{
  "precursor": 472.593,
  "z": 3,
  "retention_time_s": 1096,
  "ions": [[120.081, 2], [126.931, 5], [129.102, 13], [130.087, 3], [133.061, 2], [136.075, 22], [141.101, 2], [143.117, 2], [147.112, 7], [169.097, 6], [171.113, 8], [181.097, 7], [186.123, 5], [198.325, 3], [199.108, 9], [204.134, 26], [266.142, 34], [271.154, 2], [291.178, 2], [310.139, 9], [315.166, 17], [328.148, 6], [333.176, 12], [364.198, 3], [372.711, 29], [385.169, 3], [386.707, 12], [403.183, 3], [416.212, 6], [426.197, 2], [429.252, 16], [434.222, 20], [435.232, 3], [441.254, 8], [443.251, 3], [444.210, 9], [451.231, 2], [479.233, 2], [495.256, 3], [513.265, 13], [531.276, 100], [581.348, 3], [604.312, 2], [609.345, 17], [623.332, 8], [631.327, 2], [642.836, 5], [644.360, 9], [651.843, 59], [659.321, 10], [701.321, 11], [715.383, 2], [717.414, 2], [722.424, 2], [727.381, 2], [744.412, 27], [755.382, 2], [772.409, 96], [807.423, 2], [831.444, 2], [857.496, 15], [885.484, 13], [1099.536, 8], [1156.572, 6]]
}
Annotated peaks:
y1: 147.112
y2: 204.134
y3: 333.176
y4: 434.222
y5: 531.276
y5^2: 266.142
y6: 644.360
y7: 807.423
y11^2: 623.332
y12^2: 651.843
b2: 171.113
b4: 441.254
b6: 609.345
b7: 772.409
b7^2: 386.707
b8: 885.484
b8^2: 443.251
y1-18: 129.102
y1-17: 130.087
y2-18: 186.123
y3-18: 315.166
y4-18: 416.212
y5-18: 513.265
y12-18^2: 642.836
b7-17: 755.382
a2: 143.117
a6: 581.348
a7: 744.412
a8: 857.496
internal-PA-28: 141.101
internal-PA: 169.097
internal-PT-18: 181.097
internal-PT: 199.108
internal-PTE-18: 310.139
internal-PTE: 328.148
internal-PTEG: 385.169
imm Y: 136.075
Assignment: LGNRPAYLPTEGK
Conf.: confident
Not ruled out: none in contention
Chemical formula: C63H102N18O19
Backbone bonds with an ion: 10 of 12
Source protein: Alpha-actinin-1 (ACTN1, A0A2B4S9F1)
Residues: 344-356
Taxon: Stylophora pistillata
Residues whose order the peaks leave open: N3-R4, P5-A6

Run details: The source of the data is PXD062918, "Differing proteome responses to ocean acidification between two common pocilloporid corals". The sample is from Stylophora pistillata. The digesting enzyme was trypsin. The experiment used HCD for fragmentation.